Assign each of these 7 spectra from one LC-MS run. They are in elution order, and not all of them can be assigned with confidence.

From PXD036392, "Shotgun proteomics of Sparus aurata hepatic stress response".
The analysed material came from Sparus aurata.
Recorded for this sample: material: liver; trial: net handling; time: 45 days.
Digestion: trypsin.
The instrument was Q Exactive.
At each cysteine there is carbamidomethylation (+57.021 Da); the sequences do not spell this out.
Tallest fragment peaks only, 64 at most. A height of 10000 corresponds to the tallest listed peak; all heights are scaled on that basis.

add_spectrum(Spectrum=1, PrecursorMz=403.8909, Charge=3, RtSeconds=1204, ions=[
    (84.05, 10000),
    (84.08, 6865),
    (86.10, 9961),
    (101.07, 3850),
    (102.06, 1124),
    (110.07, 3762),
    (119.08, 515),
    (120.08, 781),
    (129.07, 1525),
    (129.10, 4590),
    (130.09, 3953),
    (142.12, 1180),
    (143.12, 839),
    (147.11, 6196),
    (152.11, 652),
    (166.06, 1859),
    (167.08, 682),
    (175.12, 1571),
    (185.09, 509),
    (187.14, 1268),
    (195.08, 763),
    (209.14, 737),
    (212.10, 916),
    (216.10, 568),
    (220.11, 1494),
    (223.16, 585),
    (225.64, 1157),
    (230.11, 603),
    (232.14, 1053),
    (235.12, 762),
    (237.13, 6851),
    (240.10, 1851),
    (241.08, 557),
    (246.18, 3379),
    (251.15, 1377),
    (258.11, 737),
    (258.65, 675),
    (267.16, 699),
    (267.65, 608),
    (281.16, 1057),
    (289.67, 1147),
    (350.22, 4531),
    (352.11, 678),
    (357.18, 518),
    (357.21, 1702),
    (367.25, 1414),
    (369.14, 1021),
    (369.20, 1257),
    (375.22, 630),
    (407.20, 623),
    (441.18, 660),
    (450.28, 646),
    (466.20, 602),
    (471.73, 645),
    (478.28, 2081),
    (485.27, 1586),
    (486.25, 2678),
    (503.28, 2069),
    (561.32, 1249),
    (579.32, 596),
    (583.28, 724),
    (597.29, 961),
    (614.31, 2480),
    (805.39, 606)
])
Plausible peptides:
- VHLQTQQEVK (99%)
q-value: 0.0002 | Source protein: Mitochondrial dicarboxylate carrier (SLC25A10, A0A671YT61)
Interpreted peaks: immonium E-18 84.05 | immonium K-17 84.08 | immonium L/I 86.10 | immonium Q 101.07 | immonium E 102.06 | immonium H 110.07 | y1-18 129.10 | y1-17 130.09 | y1 147.11 | a2 209.14 | internal QT-18 212.10 | internal HL-28 223.16 | internal QT 230.11 | b2 237.13 | internal QE-18 240.10 | y2 246.18 | internal HL 251.15 | internal QE 258.11 | b5-18(2+) 281.16 | b3 350.22 | internal QEV 357.18 | y3-18 357.21 | y3 375.22 | a4 450.28 | b4 478.28 | y4-18 485.27 | y4-17 486.25 | y4 503.28 | b5-18 561.32 | b5 579.32 | y5-17 614.31

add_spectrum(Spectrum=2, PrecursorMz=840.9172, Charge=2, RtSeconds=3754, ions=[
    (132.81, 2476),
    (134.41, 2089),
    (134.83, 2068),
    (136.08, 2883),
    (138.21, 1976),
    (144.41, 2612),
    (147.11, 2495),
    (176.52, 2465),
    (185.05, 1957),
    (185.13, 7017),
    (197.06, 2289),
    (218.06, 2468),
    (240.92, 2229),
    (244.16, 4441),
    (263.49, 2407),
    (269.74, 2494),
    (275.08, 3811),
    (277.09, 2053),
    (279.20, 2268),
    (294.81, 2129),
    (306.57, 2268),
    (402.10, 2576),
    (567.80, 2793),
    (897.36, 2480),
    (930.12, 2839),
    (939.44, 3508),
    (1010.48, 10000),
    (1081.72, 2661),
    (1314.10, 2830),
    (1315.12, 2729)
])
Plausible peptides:
- IAVCGGIATYNDTTPK (90%)
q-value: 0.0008 | Source protein: Prostaglandin reductase 1 (PTGR1, A0A671UGX6)
Interpreted peaks: immonium Y 136.08 | y1 147.11 | b2 185.13 | y2 244.16 | internal CGG 275.08 | y8 939.44 | y9 1010.48

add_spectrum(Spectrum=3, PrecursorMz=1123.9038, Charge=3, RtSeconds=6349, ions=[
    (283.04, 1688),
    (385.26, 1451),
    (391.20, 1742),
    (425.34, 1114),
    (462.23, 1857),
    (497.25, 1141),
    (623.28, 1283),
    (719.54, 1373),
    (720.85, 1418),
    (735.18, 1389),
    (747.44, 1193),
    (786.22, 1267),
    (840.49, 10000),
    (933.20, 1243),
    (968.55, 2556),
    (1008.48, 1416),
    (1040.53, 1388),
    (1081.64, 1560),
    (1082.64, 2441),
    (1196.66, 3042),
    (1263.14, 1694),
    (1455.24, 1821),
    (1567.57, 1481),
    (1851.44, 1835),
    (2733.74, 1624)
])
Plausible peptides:
- YINAVDGLSPNKEEHETYLDLQPTTGVPIR (60%)
Interpreted peaks: y3 385.26 | b3 391.20 | b4 462.23 | y8 840.49 | y9 968.55 | y10 1081.64 | y11 1196.66

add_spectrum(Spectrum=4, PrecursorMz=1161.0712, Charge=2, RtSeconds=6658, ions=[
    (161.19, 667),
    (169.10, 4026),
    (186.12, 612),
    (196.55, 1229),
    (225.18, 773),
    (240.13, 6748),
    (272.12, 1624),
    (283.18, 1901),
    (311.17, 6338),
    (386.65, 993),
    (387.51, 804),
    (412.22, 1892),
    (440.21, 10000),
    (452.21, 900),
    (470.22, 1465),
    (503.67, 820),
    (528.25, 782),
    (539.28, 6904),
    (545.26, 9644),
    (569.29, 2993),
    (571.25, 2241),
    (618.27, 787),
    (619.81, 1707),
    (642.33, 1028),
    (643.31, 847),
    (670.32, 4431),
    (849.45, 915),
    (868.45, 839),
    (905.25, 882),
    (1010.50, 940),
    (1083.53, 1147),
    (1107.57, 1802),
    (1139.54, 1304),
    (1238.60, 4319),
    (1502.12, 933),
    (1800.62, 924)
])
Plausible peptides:
- MPAAAEVPATAEVPAAAEVPAAAES (90%)
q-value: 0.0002 | Source protein: Saxitoxin and tetrodotoxin-binding protein 1-like (LOC115577674, A0A671UWA6)
Interpreted peaks: internal PAA 240.13 | internal AAE 272.12 | internal PAAA 311.17 | internal PAAAE 440.21 | internal PATAE 470.22 | internal PAAAEV 539.28 | y6 545.26 | internal PATAEV 569.29 | b6 571.25 | a7 642.33 | b7 670.32 | b11 1010.50 | y12 1083.53 | b12 1139.54 | b13 1238.60

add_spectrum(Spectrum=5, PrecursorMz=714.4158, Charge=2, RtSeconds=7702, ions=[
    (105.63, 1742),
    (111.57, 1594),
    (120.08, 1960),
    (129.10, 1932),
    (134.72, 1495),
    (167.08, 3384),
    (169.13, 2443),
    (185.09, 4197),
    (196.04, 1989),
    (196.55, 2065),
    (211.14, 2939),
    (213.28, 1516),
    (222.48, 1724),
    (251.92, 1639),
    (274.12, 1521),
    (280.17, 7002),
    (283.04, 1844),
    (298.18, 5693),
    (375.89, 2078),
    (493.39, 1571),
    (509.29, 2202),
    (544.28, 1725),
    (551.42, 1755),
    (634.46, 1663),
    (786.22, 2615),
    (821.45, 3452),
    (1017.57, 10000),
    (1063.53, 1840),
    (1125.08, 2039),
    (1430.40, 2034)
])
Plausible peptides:
- IPSLPVVSFNIGGK (90%)
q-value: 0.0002 | Source protein: Cathepsin D-like (napsa, A0A671WI31)
Interpreted peaks: immonium F 120.08 | y1-18 129.10 | internal PS-18 167.08 | internal PS 185.09 | b2 211.14 | b3-18 280.17 | b3 298.18 | y10(2+) 509.29 | y8 821.45 | y10 1017.57

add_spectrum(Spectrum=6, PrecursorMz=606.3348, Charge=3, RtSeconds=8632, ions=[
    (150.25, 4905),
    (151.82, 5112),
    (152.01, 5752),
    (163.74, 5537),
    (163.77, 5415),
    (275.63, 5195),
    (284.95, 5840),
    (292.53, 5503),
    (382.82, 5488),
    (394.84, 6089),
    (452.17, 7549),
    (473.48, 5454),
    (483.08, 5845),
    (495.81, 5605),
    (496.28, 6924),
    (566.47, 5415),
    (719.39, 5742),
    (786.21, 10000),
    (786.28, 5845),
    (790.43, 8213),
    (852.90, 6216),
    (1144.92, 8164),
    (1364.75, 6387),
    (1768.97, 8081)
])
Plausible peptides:
- AVETLSIEALASLSGDLK (60%)
Interpreted peaks: b5-18 496.28 | y7 719.39 | y8 790.43

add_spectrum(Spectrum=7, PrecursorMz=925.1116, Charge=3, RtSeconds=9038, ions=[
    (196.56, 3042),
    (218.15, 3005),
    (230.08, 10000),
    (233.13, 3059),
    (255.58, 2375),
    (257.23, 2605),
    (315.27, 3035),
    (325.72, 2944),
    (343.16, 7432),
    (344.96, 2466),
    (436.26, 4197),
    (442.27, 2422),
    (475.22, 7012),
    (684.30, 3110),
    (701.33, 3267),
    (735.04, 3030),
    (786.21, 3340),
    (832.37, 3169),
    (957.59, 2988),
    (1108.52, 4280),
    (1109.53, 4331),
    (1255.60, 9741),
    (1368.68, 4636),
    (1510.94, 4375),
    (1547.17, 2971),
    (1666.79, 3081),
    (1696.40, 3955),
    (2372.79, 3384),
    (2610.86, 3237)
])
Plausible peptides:
- DNLMQVMPYVDVLFGNETEAAAFAK (90%)
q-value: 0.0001 | Source protein: adenosine kinase (ADK, A0A671YU26)
Interpreted peaks: y2 218.15 | b2 230.08 | b3 343.16 | y4 436.26 | internal PYVD 475.22 | b6-17 684.30 | b6 701.33 | b7 832.37 | y11 1108.52 | y11+i 1109.53 | y12 1255.60 | y13 1368.68